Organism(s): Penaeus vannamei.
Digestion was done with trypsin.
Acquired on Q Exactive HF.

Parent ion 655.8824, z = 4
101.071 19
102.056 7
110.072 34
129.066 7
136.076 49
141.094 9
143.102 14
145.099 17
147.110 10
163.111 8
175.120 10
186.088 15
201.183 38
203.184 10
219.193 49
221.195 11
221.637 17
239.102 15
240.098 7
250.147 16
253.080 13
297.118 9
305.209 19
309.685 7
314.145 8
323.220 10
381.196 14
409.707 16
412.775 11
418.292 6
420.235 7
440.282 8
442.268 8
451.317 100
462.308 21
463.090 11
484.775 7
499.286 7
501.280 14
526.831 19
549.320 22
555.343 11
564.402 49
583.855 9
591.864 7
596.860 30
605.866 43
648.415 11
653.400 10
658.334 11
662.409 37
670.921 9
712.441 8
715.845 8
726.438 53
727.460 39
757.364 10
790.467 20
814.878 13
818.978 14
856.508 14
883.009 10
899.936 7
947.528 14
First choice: (+304.21)-SK(+304.21)VEGTLQQGQEYLK(+304.21) (near certain, 99%)
Modifications: an iTRAQ 8-plex tag on the N-terminus, an iTRAQ 8-plex tag on K2 and an iTRAQ 8-plex tag on K15; Chemical formula: C95[13C]21H194N29[15N]3O35; Monoisotopic mass: 2619.5000 Da; Matched intensity: 52%; From protein: Dystonin (C7M84_001424, A0A423TTR8); Position in protein: 3156-3170; Organism: Penaeus vannamei
Ions assigned:
101.071 19 immonium Q
102.056 7 immonium E
110.072 34 unassigned
129.066 7 unassigned
136.076 49 immonium Y
141.094 9 unassigned
143.102 14 unassigned
145.099 17 unassigned
147.110 10 unassigned
163.111 8 unassigned
175.120 10 unassigned
186.088 15 internal-QG
201.183 38 unassigned
203.184 10 unassigned
219.193 49 unassigned
221.195 11 unassigned
221.637 17 unassigned
239.102 15 unassigned
240.098 7 unassigned
250.147 16 unassigned
253.080 13 unassigned
297.118 9 unassigned
305.209 19 unassigned
309.685 7 unassigned
314.145 8 internal-QQG
323.220 10 unassigned
381.196 14 unassigned
409.707 16 unassigned
412.775 11 b2++
418.292 6 unassigned
420.235 7 unassigned
440.282 8 unassigned
442.268 8 unassigned
451.317 100 y1+
462.308 21 b3++
463.090 11 unassigned
484.775 7 unassigned
499.286 7 unassigned
501.280 14 unassigned
526.831 19 b4++
549.320 22 unassigned
555.343 11 b5++
564.402 49 y2+
583.855 9 unassigned
591.864 7 unassigned
596.860 30 b6-H2O++
605.866 43 b6++
648.415 11 unassigned
653.400 10 b7-H2O++
658.334 11 unassigned
662.409 37 b7++
670.921 9 unassigned
712.441 8 unassigned
715.845 8 unassigned
726.438 53 b8++
727.460 39 y3+
757.364 10 unassigned
790.467 20 b9++
814.878 13 unassigned
818.978 14 b10++
856.508 14 y4+
883.009 10 b11++
899.936 7 unassigned
947.528 14 b12++